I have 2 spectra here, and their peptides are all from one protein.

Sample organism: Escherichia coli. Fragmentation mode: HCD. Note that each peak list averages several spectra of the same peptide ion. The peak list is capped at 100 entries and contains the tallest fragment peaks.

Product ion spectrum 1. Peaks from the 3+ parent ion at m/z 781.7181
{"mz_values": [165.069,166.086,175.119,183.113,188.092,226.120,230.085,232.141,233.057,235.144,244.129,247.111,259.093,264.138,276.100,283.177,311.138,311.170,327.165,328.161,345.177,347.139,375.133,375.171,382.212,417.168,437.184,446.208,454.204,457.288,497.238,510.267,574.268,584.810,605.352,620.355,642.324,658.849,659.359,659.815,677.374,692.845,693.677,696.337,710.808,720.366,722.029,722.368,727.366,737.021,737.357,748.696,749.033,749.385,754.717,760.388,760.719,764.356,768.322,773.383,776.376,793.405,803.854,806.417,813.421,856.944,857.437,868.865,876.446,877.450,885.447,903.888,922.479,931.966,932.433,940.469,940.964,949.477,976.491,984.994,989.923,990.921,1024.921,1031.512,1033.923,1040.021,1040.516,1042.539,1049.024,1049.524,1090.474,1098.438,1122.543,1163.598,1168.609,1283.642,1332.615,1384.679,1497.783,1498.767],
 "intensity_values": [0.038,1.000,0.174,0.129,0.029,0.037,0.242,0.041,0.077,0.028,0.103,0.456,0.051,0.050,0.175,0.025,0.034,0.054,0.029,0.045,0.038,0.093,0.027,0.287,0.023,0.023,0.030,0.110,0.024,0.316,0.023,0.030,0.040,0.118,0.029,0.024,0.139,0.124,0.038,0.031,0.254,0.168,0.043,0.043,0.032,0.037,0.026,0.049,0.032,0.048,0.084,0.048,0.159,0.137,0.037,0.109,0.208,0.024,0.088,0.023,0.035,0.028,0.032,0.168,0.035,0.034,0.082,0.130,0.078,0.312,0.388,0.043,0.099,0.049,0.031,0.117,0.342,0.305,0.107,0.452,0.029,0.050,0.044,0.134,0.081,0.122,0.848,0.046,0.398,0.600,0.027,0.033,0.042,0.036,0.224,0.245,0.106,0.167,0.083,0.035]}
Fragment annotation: y1 at 175.119 | b2-CH4SO at 183.113 | internal N[Deamidated]K at 244.129 | b2 at 247.111 | internal M[Oxidation]Q at 276.100 | internal PGK at 283.177 | b3-CH4SO at 311.170 | internal TN[Deamidated]K-H2O at 327.165 | internal QAQ at 328.161 | internal TN[Deamidated]K at 345.177 | internal M[Oxidation]QA at 347.139 | b3 at 375.171 | b4-CH4SO at 382.212 | b4 at 446.208 | y4 at 457.288 | b5-CH4SO at 510.267 | b5 at 574.268 | y10++ at 584.810 | y5 at 620.355 | y11++ at 642.324 | y6 at 677.374 | y12++ at 692.845 | y20+++ at 748.696 | y13++ at 749.385 | precursor-CH4SO+++ at 760.388 | precursor-CH4SO+++ 13C at 760.719 | y7 at 806.417 | y14++ at 813.421 | y15++ at 856.944 | y16-H2O++ at 876.446 | y8 at 877.450 | y16++ at 885.447 | y17-H2O++ at 940.469 | y17-NH3++ at 940.964 | y17++ at 949.477 | y18-NH3++ at 976.491 | y18++ at 984.994 | y19-H2O++ at 1040.021 | y9 at 1040.516 | y19++ at 1049.024 | y19++ 13C at 1049.524 | y20++ at 1122.543 | y10 at 1168.609 | y11 at 1283.642 | y12 at 1384.679 | y13 at 1497.783 | y13 13C at 1498.767
Best hit: VM[Oxidation]QAQGSQLTN[Deamidated]KYAEGYPGKR, secure, 99%

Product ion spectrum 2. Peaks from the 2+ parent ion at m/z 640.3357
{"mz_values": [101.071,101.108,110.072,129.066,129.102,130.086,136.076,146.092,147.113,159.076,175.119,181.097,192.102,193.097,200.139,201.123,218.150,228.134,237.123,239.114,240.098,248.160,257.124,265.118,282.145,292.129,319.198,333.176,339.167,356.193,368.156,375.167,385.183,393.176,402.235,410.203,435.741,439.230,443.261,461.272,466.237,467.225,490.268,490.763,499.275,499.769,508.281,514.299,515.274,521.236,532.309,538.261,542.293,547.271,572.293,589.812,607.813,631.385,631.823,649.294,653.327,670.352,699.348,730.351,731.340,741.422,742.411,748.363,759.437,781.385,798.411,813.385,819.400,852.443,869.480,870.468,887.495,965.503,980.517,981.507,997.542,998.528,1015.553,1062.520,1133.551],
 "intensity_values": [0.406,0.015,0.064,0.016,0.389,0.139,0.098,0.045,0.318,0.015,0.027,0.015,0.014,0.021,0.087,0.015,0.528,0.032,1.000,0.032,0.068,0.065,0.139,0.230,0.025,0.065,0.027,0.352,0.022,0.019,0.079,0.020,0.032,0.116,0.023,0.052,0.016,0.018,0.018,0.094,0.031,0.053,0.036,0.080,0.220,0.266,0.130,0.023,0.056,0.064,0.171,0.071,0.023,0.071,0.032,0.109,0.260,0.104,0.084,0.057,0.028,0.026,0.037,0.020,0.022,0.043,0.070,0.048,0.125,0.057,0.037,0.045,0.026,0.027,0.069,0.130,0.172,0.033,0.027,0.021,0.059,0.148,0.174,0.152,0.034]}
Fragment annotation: imm(Q) at 101.071 | imm(K) at 101.108 | y1-H2O at 129.102 | y1-NH3 at 130.086 | imm(Y) at 136.076 | y1 at 147.113 | y2-H2O at 200.139 | y2-NH3 at 201.123 | y2 at 218.150 | internal QV at 228.134 | a2 at 237.123 | internal QQ at 257.124 | b2 at 265.118 | internal YQ at 292.129 | y3 at 333.176 | internal QQV at 356.193 | b3-H2O at 375.167 | internal QQQ at 385.183 | b3 at 393.176 | y8-NH3++ at 435.741 | y4-H2O at 443.261 | y4 at 461.272 | y9-NH3++ at 499.769 | y9++ at 508.281 | b4 at 521.236 | y5 at 532.309 | y10++ at 589.812 | precursor-NH3++ at 631.823 | b5 at 649.294 | b6-H2O at 730.351 | b6-NH3 at 731.340 | y7-NH3 at 742.411 | b6 at 748.363 | y7 at 759.437 | b7 at 819.400 | y8-NH3 at 870.468 | y8 at 887.495 | y9-NH3 at 998.528 | y9 at 1015.553 | b9 at 1062.520 | b10 at 1133.551
Best hit: TYQQQVAKN[Deamidated]AK, secure, 99%

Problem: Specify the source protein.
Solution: Serine hydroxymethyltransferase (glyA, P0A825).

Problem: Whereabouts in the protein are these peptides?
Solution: VMQAQGSQLTNKYAEGYPGKR (43-63), TYQQQVAKNAK (286-296).

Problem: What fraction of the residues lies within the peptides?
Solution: 32 of 417 residues; coverage 8%.